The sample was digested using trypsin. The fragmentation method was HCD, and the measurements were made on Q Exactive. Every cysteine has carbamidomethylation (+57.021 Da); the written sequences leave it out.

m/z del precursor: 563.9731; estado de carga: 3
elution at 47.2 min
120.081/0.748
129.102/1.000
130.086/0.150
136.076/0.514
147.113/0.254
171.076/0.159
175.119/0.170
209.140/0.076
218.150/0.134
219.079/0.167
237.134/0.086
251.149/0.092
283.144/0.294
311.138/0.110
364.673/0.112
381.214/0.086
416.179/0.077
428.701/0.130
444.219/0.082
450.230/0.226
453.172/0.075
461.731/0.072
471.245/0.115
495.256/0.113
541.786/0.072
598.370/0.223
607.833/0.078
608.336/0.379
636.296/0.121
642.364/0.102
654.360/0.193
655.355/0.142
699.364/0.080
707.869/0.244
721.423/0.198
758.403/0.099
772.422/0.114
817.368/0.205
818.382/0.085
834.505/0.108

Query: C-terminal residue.
K, that is, lysine.

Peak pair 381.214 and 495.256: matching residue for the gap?
Delta = 114.042; match: asparagine (N) (residue mass 114.043).

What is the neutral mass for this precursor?
Mass (neutral) 1688.897 Da, computed as (m/z − 1.00728) × 3.

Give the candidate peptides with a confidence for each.
FKAEHDQLLLNYAK, confident, 99%

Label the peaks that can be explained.
y1-H2O: 129.10
imm(F): 120.08
imm(Y): 136.08
y5: 608.34
y1: 147.11
y12 2+: 707.87
y6: 721.42
y1-NH3: 130.09
b11 2+: 655.36
y2: 218.15
b7 2+: 428.70
y4: 495.26
b6 2+: 364.67
y7: 834.51
y3: 381.21
y12-NH3 2+: 699.36
y10 2+: 607.83
internal AEHD: 453.17
b9 2+: 541.79

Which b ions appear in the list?
b6, b7, b9 and b11.

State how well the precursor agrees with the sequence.
The computed m/z is 563.9701; the error is therefore +5.2 ppm.

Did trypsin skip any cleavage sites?
The count is 1, after K2.

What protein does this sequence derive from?
Lamin-B1 (Lmnb1, P14733), residues 111 to 124.